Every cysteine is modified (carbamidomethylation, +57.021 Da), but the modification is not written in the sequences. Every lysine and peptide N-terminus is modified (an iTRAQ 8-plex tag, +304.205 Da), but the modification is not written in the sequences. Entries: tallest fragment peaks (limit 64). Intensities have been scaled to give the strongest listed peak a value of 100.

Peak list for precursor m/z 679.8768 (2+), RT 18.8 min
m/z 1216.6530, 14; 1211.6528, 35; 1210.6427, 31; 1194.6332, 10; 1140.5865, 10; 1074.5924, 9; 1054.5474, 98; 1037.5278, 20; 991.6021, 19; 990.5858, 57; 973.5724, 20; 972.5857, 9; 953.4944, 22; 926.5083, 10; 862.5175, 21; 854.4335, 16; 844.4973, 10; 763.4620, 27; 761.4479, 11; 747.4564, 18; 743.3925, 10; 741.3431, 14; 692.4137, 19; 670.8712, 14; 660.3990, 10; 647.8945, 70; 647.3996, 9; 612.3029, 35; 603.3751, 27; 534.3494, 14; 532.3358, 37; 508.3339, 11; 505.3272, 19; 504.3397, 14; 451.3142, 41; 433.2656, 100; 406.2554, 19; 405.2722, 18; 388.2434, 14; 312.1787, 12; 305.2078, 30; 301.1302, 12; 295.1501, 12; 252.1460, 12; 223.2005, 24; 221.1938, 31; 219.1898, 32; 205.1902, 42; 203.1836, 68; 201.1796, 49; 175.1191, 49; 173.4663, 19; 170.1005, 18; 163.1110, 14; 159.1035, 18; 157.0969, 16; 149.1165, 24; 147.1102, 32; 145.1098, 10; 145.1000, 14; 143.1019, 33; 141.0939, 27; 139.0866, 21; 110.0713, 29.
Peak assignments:
y1: 175.1191
y2: 312.1787
y4: 612.3029
y5: 741.3431
y6: 854.4335
y7: 953.4944
b1: 406.2554
b2: 505.3272
b4: 747.4564
y2-NH3: 295.1501
prec-H2O^2+: 670.8712
immonium H: 110.0713
Top candidate: TVIEHYHR
Certainty: 99%
Other contenders: nothing close
Mods: only the fixed ones | Calculated monoisotopic mass: 1357.7409 Da | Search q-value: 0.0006 | Termini: one end was not made by the enzyme | Order not fixed by the main ion series: H5-Y6

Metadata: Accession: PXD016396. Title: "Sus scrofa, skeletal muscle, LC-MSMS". Sample species: Sus scrofa domesticus. Conditions of this sample: run type: fraction series; strain: Duroc x Landrace x Large White crossbred; material: longissimus dorsi skeletal muscle; multiplexed diets: control (1.31% lysine), lysine deficiency (0.83% lysine), lysine rescue, pooled reference; fraction: 14. Digestion was done with trypsin. For these measurements the instrument was Orbitrap Fusion and fragmentation was done by HCD.